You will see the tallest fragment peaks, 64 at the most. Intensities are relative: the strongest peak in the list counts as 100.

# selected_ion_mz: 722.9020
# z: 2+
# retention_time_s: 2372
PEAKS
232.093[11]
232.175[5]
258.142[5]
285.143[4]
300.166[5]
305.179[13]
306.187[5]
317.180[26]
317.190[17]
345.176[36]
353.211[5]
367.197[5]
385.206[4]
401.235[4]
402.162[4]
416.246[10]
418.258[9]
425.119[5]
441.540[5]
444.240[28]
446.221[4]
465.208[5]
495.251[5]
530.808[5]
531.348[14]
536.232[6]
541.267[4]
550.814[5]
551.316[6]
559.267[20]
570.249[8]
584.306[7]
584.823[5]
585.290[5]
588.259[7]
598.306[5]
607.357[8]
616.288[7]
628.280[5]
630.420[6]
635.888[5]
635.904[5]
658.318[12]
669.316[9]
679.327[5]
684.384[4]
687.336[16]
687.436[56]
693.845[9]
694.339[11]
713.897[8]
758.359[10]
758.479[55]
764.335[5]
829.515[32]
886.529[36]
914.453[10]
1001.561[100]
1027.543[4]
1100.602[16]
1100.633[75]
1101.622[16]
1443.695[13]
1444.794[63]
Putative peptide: SSGIVDGAAGVLIGTK
Confidence in the match: high, 99%
Modifications: none
Monoisotopic mass: 1443.7933 Da
Error: -2.7 ppm
Bond coverage: 11 of 15
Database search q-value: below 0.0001
Protein match: 3-ketoacyl-CoA thiolase (CCNA_00075, A0A0H3C565)
Species: Caulobacter vibrioides
Precursor neutral mass: 1443.789 Da
Peptide ends: one end was not made by the enzyme
Order not fixed by the main ion series: S1-G3, G14-K16
Peak identities: y3 = 305.179, y4 = 418.258, y5 = 531.348, y6 = 630.420, y7 = 687.436, y8 = 758.479, y9 = 829.515, y10 = 886.529, y11 = 1001.561, y12 = 1100.633, y12++ = 550.814, y13++ = 607.357, b3 = 232.093, b4 = 345.176, b5 = 444.240, b6 = 559.267, b7 = 616.288, b8 = 687.336, b9 = 758.359, b11 = 914.453, b12 = 1027.543, y4-NH3 = 401.235, b6-H2O = 541.267, b8-H2O = 669.316, a4 = 317.180, a5 = 416.246, precursor-H2O++ = 713.897, precursor = 1444.794, internal-SGI = 258.142, internal-GIVD = 385.206, y12++ 13C = 551.316

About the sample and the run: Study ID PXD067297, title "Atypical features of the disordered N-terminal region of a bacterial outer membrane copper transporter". The sample was sourced from Caulobacter vibrioides NA1000. Sample details: strain: NA1000; medium: PYE. Digestion enzyme: trypsin. Acquired on timsTOF Pro.